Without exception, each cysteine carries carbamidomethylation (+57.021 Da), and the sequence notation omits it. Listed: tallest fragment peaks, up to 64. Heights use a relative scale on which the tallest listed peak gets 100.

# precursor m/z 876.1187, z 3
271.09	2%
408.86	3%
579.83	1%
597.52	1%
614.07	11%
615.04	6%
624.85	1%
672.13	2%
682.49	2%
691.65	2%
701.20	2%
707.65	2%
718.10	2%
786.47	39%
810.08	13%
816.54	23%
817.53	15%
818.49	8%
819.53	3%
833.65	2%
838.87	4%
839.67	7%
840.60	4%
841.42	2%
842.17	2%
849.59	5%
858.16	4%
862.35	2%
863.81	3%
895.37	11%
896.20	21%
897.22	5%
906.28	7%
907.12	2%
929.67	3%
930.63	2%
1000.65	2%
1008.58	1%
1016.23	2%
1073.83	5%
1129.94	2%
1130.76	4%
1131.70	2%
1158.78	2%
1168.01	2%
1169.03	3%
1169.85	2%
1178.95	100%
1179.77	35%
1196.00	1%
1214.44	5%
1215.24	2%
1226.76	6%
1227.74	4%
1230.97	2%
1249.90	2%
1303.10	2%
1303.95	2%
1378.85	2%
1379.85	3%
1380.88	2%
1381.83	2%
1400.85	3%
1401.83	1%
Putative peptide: no reliable match
Measured neutral mass: 2625.334 Da

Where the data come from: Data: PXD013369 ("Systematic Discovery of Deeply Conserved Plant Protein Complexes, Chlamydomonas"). The sample was taken from Chlamydomonas reinhardtii. The sample: run type: fraction series; strain: UTEX 2337 (cell wall-less); material: whole cells; extract: nuclear extract (CelLytic PN kit); method: size exclusion fractionation (BioSep-SEC-s4000), Orbitrap Fusion; fraction: 27. Digestion protease: trypsin. Fragments were measured at unit resolution, so match them within 0.5 m/z.